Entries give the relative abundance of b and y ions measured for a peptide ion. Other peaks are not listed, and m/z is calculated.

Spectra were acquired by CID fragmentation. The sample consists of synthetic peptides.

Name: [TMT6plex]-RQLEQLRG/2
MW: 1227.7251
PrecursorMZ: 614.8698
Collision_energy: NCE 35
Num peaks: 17
232.140 20 y2
345.224 60 y3
358.208 10 y6++
378.732 50 b4++
386.271 170 b1
442.761 110 b5++
473.283 490 y4
499.303 110 b6++
514.330 40 b2
577.354 999 b7++
602.326 30 y5
627.414 70 b3
715.410 80 y6
756.457 440 b4
843.468 260 y7
884.515 50 b5
997.599 50 b6

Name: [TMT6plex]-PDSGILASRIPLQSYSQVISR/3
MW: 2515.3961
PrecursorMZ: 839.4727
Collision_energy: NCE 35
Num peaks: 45
301.685 20 y5++
345.201 20 y6++
375.235 10 y3
442.250 270 b2
474.303 20 y4
529.282 30 b3
534.278 20 y9++
563.825 170 b9++
586.303 60 b4
590.820 20 y10++
602.362 30 y5
620.367 100 b10++
639.346 40 y11++
668.893 60 b11++
689.394 70 y6
695.888 70 y12++
699.387 120 b5
725.435 90 b12++
773.939 110 y13++
789.464 220 b13++
812.472 200 b6
817.455 999 y14++
832.980 20 b14++
852.457 70 y7
883.509 70 b7
909.515 80 y16++
914.512 80 b15++
939.489 100 y8
958.028 60 b16++
966.057 60 y17++
970.541 60 b8
994.568 140 y18++
1022.057 140 b17++
1038.084 949 y19++
1067.548 50 y9
1071.591 260 b18++
1095.598 80 y20++
1126.642 30 b9
1128.134 90 b19++
1171.650 180 b20++
1180.632 659 y10
1239.726 20 b10
1277.685 220 y11
1336.779 10 b11
1390.769 50 y12

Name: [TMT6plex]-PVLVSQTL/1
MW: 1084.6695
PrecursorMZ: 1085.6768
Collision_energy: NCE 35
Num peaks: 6
426.291 360 b2
539.375 739 b3
638.444 909 b4
725.476 380 b5
853.534 679 b6
954.582 999 b7

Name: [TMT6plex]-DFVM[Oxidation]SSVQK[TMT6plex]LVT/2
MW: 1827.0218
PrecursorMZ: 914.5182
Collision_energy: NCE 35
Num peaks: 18
345.197 80 b1
492.266 70 b2
591.334 110 b3
689.476 40 y4
738.369 30 b4
748.913 210 b9++
805.455 549 b10++
817.534 60 y5
825.401 40 b5
854.989 999 b11++
1003.635 40 y7
1011.502 30 b7
1090.667 70 y8
1139.560 30 b8
1237.702 50 y9
1336.771 30 y10
1483.839 40 y11
1609.902 20 b10

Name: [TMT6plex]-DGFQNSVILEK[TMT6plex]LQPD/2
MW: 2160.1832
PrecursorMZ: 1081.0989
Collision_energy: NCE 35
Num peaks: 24
345.197 30 b1
549.287 10 b3
677.346 30 b4
742.930 10 y11++
791.389 40 b5
806.959 10 y12++
829.498 50 y5
845.482 150 b11++
878.421 30 b6
880.493 10 y13++
902.024 130 b12++
909.004 10 y14++
958.541 40 y6
966.054 999 b13++
977.489 70 b7
1014.580 70 b14++
1071.625 20 y7
1090.573 30 b8
1184.709 50 y8
1203.657 30 b9
1332.700 40 b10
1370.809 20 y10
1484.852 10 y11
1817.001 30 y14

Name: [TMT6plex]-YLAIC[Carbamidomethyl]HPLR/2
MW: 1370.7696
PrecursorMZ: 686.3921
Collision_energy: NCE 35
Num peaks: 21
261.661 70 y4++
288.203 20 y2
341.676 10 y5++
385.256 340 y3
393.234 819 b1
490.279 50 y8++
494.268 290 b6++
506.318 589 b2
522.315 260 y4
542.794 100 b7++
577.355 839 b3
599.336 500 b8++
682.345 20 y5
690.439 210 b4
795.429 440 y6
850.469 739 b5
866.466 869 y7
979.551 999 y8
987.528 569 b6
1084.581 20 b7
1197.665 340 b8

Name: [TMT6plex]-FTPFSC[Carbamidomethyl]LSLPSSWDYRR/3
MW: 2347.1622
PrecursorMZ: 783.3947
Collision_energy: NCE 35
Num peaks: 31
247.645 555 y3++
305.159 12 y4++
331.220 49 y2
377.239 333 b1
398.198 25 y5++
441.714 37 y6++
478.286 555 b2
494.283 296 y3
533.757 530 y8++
575.339 49 b3
590.299 271 y9++
609.310 86 y4
633.815 259 y10++
722.407 555 b4
770.372 74 y12++
795.390 62 y5
809.440 432 b5
813.888 160 y13++
882.422 62 y6
887.422 160 y14++
935.949 999 y15++
969.470 481 b6
986.473 469 y16++
1066.506 358 y8
1082.554 136 b7
1087.533 888 b16++
1169.586 321 b8
1179.591 49 y9
1266.623 86 y10
1282.670 370 b9
1854.893 259 b14

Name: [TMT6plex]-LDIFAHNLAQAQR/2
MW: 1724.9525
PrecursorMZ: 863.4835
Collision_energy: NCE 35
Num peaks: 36
303.178 10 y2
343.254 90 b1
343.701 10 y6++
374.215 30 y3
458.281 999 b2
463.768 50 b6++
469.252 20 y8++
502.273 50 y4
504.770 10 y9++
520.790 200 b7++
571.365 280 b3
573.310 130 y5
577.332 90 b8++
578.305 10 y10++
612.851 80 b9++
634.847 20 y11++
676.880 130 b10++
686.394 120 y6
692.360 30 y12++
712.398 80 b11++
718.434 370 b4
776.428 80 b12++
789.471 380 b5
800.437 250 y7
926.530 130 b6
937.496 440 y8
1008.533 420 y9
1040.573 140 b7
1153.657 100 b8
1155.602 450 y10
1224.694 110 b9
1268.686 669 y11
1352.752 50 b10
1383.713 240 y12
1423.790 30 b11
1551.848 100 b12